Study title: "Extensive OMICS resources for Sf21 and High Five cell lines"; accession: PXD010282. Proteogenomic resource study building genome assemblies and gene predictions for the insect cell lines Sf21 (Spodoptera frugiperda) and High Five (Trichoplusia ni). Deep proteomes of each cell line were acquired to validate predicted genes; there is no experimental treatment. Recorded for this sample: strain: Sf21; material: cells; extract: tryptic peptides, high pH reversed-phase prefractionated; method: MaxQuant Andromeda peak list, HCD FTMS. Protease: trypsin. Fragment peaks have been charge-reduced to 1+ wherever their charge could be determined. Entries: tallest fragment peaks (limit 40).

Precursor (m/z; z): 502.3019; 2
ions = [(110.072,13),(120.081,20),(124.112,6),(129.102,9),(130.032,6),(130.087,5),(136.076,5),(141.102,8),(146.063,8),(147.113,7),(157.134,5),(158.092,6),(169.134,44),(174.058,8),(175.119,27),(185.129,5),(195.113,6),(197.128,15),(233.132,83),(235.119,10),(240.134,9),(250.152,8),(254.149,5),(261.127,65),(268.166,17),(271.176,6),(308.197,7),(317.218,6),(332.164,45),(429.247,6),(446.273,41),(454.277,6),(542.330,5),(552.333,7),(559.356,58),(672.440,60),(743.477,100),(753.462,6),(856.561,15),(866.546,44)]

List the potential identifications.
1) M[Oxidation]LAILGTLR (secure)

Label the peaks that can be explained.
int(LA-CO) 157.134; y1-NH3 158.092; y1 175.119; int(LA) 185.129; b2-CH4SO 197.128; a2 233.132; b2 261.127; b3-CH4SO 268.166; y2-NH3 271.176; b3 332.164; y4-NH3 429.247; y4 446.273; y5-NH3 542.330; y5 559.356; y6 672.440; y7 743.477; y8 856.561

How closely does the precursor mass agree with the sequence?
The deviation from the calculated m/z of 502.3021 is -0.3 ppm.

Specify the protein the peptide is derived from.
SFRICE_018160 (SFRICE_018160, A0A2H1VR70, Spodoptera frugiperda), residues 579 to 587; the same sequence is also encoded elsewhere (other genes: 2).

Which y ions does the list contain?
y1, y4, y5, y6, y7 and y8.